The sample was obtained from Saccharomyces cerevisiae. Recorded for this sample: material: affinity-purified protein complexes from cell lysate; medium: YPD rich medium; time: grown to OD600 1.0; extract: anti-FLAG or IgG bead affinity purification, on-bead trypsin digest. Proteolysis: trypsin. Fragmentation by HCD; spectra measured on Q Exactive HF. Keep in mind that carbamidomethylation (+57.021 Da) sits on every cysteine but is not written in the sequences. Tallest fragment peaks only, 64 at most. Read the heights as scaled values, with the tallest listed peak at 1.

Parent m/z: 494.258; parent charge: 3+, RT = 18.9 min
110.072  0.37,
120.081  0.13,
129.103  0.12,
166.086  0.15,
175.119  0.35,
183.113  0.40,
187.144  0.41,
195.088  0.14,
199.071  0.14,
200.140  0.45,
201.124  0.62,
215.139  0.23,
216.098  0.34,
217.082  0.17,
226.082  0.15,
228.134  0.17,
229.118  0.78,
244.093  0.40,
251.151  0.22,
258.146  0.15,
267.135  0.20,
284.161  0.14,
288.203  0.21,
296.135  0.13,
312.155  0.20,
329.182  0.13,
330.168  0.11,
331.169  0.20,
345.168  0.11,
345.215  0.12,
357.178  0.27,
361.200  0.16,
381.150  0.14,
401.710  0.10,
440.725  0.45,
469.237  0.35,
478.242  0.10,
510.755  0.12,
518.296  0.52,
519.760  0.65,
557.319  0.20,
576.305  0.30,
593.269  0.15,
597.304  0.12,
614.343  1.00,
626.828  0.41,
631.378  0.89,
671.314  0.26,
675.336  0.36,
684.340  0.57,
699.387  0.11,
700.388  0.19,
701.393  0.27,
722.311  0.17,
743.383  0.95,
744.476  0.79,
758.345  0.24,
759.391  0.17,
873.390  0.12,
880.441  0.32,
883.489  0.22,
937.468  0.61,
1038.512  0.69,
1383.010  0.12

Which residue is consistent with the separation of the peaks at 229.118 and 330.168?
The two peaks differ by 101.050; this matches threonine (T), residue mass 101.048.

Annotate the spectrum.
175.119  y1
361.200  y2
557.319  y4
614.343  y5
743.383  y6
880.441  y7
440.725  y7++
937.468  y8
469.237  y8++
1038.512  y9
519.760  y9++
576.305  y10++
626.828  y11++
684.340  y12++
229.118  b2
330.168  b3
510.755  y9-H2O++
675.336  y12-H2O++
312.155  b3-H2O
201.124  a2
187.144  int(TL-CO)
195.088  int(GH)
199.071  int(DT-H2O)
215.139  int(TL)
217.082  int(DT)
296.135  int(TGH)
381.150  int(GHEG)
110.072  immonium H

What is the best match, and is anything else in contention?
#1 IDTLTGHEGPVWR, 0.99